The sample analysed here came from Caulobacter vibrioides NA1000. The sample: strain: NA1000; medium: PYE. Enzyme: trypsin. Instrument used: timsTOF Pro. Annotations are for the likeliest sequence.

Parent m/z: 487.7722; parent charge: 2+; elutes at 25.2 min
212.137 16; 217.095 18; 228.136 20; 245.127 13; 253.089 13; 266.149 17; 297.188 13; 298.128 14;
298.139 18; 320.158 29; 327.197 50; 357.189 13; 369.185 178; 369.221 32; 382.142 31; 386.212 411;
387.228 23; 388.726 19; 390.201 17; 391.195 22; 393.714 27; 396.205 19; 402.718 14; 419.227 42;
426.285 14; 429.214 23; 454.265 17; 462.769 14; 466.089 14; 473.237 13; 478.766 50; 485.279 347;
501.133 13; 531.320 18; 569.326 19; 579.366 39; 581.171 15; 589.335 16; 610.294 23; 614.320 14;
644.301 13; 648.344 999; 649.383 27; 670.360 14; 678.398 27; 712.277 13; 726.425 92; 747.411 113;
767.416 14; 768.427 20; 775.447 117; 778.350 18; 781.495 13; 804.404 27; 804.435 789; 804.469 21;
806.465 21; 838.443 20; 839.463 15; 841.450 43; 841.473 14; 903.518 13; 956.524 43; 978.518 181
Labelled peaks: 648.344: y6; 804.435: y8; 386.212: y4; 485.279: y5; 369.185: y4-NH3; 747.411: y7; 327.197: b4; 478.766: prec-H2O++; 419.227: int VGVY; 320.158: int GVY; 228.136: b3; 589.335: b6; 402.718: y8++; 903.518: y9
Best match: AVGVYVPGGR
P(correct): 0.99
Elemental formula: C44H71N13O12; Monoisotopic mass: 973.5345 Da; Mass error: -4.8 ppm; Protein: Histidinol dehydrogenase (hisD, Q9A5V1); Position in protein: 125-134; Taxon: Caulobacter vibrioides; Observed mass: 973.530 Da; Cleavage: one end was not made by the enzyme; Residues whose order the peaks leave open: P7-R10